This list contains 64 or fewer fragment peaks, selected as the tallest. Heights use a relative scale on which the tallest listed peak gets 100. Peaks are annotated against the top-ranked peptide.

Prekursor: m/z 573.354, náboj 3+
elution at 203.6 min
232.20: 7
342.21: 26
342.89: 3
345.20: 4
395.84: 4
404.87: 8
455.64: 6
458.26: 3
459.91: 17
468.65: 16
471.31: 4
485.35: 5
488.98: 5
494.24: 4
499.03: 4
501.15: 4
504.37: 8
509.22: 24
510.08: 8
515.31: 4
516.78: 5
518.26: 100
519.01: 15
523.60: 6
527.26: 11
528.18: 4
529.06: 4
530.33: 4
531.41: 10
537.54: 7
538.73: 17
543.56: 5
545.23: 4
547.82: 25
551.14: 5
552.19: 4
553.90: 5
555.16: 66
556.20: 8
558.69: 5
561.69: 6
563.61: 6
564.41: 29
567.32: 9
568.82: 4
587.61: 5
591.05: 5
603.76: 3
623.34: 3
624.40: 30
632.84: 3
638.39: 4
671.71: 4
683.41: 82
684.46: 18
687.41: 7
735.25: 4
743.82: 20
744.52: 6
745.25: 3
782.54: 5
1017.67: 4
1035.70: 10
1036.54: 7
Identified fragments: 232.20 y2; 345.20 y3; 458.26 y4; 683.41 y6; 342.21 y6++; 782.54 y7; 547.82 y10++; 624.40 b4; 468.65 b7++; 1035.70 b8; 518.26 b8++; 743.82 b12++; 459.91 b7-H2O++; 509.22 b8-H2O++; 684.46 y6 isotope; 1036.54 b8 isotope
Possible peptides:
1. [TMT6plex]-LLPAPSQVPQLLGR | confident
Modifications: a TMT 6/10/11-plex tag on the N-terminus
Formula: C76[13C]4H137N20[15N]O20
Protein: Coiled-coil domain-containing protein 22 (Ccdc22, P86182)
Position in protein: 189-202
Protein's organism: Rattus norvegicus
Neutral mass: 1717.040 Da
Peptide ends: one end was not made by the enzyme

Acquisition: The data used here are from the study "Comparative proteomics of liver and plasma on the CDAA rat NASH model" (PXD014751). Sample from Rattus norvegicus. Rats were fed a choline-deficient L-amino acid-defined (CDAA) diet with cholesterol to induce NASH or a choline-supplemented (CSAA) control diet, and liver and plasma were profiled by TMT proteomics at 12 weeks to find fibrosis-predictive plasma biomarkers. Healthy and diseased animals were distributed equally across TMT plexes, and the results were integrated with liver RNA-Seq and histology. Experimental condition: strain: Han Wistar (RjHan:WI); time: 12 weeks on diet; diet: CDAA and CSAA animals mixed in one TMT plex. For digestion, trypsin was used. The instrument in this experiment was Orbitrap Fusion Lumos; ions were fragmented by CID. Fragments were measured at unit resolution, so match them within 0.5 m/z.